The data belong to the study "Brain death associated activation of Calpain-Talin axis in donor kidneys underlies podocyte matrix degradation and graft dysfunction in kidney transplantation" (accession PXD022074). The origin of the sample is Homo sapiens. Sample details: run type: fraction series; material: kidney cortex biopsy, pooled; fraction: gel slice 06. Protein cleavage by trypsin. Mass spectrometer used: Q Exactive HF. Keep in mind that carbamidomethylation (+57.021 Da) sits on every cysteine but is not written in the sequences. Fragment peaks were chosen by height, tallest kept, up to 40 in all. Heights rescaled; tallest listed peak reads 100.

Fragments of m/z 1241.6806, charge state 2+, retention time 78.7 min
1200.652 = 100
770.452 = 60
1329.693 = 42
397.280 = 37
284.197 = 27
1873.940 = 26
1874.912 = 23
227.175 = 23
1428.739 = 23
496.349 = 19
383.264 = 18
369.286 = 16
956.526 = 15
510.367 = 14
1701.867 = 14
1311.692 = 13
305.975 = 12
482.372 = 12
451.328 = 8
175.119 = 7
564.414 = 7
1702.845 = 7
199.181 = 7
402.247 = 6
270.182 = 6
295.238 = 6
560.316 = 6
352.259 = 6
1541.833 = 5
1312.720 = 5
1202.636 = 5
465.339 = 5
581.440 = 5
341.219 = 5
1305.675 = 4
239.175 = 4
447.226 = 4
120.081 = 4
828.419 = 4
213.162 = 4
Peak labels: 175.12 y1 +R; 402.25 y4 +GVA; 560.32 y6 +GT; 770.45 y8 +PL; 956.53 y9 +W; 1200.65 y11 +PF; 1329.69 y12 +E; 1428.74 y13 +V; 1541.83 y14 +L; 1701.87 y15 +C; 1873.94 y17 +GD; 227.18 b2 +LL; 397.28 b4 +LG; 510.37 b5 +L; 1311.69 y12-H2O; 199.18 a2; 369.29 a4; 482.37 a5; 213.16 LV internal; 270.18 GLV internal; 284.20 LLG internal; 383.26 LGLV internal; 120.08 imm F
ID: LLLGLVGDCLVEPFWPLGTGVAR (prob. 98%)
PTMs: only the fixed ones
Mass error: +0.5 ppm
Share of listed intensity explained: 79%
Bond coverage: 14 of 22
Organism: Homo sapiens
Precursor neutral mass: 2481.347 Da
Residues whose order the peaks leave open: L3-G4, G7-D8, P13-F14, P16-L17, G18-T19, G20-A22